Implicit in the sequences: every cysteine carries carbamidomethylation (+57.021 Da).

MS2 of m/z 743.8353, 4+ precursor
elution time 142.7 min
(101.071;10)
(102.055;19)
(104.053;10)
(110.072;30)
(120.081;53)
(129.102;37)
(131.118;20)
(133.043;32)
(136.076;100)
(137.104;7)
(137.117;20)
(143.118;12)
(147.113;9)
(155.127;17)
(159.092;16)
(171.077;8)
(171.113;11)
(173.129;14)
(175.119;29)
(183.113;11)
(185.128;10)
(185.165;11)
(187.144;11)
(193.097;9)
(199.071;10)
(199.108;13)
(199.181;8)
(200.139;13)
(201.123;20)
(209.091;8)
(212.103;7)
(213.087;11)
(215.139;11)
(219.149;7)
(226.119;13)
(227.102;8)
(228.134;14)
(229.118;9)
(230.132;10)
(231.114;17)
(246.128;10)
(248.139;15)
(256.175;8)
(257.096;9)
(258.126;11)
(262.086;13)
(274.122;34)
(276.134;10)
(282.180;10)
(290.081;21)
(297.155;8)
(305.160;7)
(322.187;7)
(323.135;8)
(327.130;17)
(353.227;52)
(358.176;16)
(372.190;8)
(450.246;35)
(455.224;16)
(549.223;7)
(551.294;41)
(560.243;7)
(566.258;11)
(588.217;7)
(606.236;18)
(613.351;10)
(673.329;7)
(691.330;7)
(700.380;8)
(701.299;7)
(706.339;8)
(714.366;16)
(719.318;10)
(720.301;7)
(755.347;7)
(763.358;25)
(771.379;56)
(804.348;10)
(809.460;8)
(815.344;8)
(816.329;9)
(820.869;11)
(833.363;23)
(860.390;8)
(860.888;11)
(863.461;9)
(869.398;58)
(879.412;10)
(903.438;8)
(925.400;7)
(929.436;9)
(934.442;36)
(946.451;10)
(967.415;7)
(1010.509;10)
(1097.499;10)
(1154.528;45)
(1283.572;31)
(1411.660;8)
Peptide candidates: {"LCMGSGLNLCEPN[Deamidated]NKEGYYGYTGAFR": "95%", "LCMGSGLNLCEPNN[Deamidated]KEGYYGYTGAFR": "5%"}
Same sequence; the site is what is uncertain.
Modifications: deamidation on N13
Chemical formula: C128H190N34O42S3
Error: +6.1 ppm
Share of listed intensity explained: 58%
Bonds covered: 18 of 25
Stretches of unproven order: L1-C2, M3-G6, C10-E11, G20-Y21, G23-A24
Assignments, assuming the first:
102.055,Imm-E
104.053,Imm-M
120.081,Imm-F
133.043,Imm-C(cam)
136.076,Imm-Y
143.118,internal GL-CO
171.113,internal GL
175.119,y1
199.108,internal EP-CO
200.139,internal LN-CO
209.091,internal EP-H2O
213.087,internal PN[Deamidated]
227.102,internal EP
228.134,internal LN
246.128,a2
262.086,internal CE-CO
274.122,b2
276.134,internal GAF
290.081,internal CE
305.160,y2-NH3
322.187,y2
327.130,internal PN[Deamidated]N
372.190,internal NKE
450.246,y4
455.224,internal PN[Deamidated]NK
551.294,y5
606.236,b6
691.330,a7
706.339,y12++
719.318,b7
763.358,y13++
771.379,y7
820.869,y14++
833.363,b8
860.390,y15-H2O++
860.888,y15-NH3++
869.398,y15++
925.400,y16-NH3++
934.442,y8
946.451,b9
1097.499,y9
1154.528,y10
1283.572,y11
1411.660,y12

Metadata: The sample was obtained from Homo sapiens. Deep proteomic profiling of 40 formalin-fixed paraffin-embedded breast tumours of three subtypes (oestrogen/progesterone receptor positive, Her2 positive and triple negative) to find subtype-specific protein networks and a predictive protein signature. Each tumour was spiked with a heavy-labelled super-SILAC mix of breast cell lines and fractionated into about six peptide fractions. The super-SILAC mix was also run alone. Sample details: material: breast tumour tissue (FFPE) spiked with super-SILAC mix. Digested with trypsin. Fragmentation by HCD.